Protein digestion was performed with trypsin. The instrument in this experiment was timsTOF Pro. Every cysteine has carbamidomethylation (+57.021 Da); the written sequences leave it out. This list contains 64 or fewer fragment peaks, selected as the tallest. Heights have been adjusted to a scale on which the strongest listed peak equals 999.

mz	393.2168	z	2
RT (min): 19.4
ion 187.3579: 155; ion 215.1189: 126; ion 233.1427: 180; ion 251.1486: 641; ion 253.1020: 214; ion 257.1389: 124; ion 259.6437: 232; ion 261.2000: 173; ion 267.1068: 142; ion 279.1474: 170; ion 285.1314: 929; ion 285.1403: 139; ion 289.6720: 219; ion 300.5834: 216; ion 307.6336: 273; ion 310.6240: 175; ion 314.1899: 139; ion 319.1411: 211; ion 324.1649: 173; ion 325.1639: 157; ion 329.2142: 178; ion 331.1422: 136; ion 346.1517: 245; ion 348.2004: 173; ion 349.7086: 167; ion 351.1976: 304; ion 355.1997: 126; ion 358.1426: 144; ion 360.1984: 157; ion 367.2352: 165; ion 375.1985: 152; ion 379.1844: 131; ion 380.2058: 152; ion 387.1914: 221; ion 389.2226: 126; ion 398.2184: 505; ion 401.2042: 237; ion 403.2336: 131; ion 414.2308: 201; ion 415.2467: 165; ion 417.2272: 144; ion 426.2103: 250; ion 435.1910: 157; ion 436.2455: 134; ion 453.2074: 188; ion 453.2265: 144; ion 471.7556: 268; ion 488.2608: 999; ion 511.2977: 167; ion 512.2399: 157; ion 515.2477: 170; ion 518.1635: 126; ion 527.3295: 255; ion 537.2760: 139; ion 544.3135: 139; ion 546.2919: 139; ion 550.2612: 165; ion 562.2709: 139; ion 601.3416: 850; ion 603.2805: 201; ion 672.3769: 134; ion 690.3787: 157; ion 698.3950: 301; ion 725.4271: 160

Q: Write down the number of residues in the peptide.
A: It has 7 residues.

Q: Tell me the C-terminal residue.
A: G, that is, glycine.

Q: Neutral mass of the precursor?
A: Multiplying (m/z − 1.00728) by 2 gives a neutral mass of 784.419 Da.

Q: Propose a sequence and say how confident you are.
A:
#1 SPLHFKG (95%)

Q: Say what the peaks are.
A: y4 = 488.2608 | y5 = 601.3416 | y3 = 351.1976 | y6 = 698.3950 | y6++ = 349.7086 | b4-H2O = 417.2272

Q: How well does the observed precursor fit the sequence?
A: The m/z calculates to 393.2189, so the error is -5.2 ppm.

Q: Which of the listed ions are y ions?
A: y3, y4, y5 and y6.

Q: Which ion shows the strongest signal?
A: m/z 488.2608 represents y4, namely the last 4 residues (HFKG), charge 1+.